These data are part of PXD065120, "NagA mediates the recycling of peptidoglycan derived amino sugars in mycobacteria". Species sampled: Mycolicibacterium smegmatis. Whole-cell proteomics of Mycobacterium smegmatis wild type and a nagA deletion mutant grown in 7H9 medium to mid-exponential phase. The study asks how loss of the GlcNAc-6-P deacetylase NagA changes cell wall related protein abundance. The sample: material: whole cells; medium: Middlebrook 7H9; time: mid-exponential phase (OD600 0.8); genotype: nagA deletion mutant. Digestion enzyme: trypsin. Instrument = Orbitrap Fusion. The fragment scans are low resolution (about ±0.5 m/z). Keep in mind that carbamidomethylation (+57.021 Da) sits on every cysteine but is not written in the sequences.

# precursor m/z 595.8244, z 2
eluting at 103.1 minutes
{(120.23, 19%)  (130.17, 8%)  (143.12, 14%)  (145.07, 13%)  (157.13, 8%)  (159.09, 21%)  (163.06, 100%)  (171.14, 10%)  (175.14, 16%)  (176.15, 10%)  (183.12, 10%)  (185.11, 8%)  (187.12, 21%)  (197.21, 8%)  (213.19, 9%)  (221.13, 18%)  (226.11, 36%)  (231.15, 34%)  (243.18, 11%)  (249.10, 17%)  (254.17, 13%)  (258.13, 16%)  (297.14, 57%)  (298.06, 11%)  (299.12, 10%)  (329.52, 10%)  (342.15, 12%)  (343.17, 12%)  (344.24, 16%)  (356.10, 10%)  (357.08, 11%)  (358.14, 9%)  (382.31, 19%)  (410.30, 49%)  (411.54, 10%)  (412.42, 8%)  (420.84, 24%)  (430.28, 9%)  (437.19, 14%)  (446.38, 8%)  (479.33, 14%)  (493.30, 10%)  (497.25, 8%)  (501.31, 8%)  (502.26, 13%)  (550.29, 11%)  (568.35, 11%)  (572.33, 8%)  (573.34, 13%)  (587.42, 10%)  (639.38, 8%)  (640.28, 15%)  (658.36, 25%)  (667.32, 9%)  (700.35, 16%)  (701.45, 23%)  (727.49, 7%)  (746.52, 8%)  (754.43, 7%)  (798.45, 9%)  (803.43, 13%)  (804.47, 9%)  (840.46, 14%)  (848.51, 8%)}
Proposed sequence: FTLPQALSAVSG
Estimated confidence: 0.90
Also possible: -
PTMs: none; Elemental formula: C54H87N13O17; Calculated mass: 1189.6343 Da; Cleavages seen: 3 of 11; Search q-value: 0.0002; Residues whose order the peaks leave open: F1-T2, L3-A6, L7-V10, S11-G12
Identified fragments:
163.06: y2
249.10: b2
658.36: b6
145.07: y2-H2O
231.15: b2-H2O
344.24: b3-H2O
640.28: b6-H2O
754.43: b7-NH3
840.46: b8-H2O
221.13: a2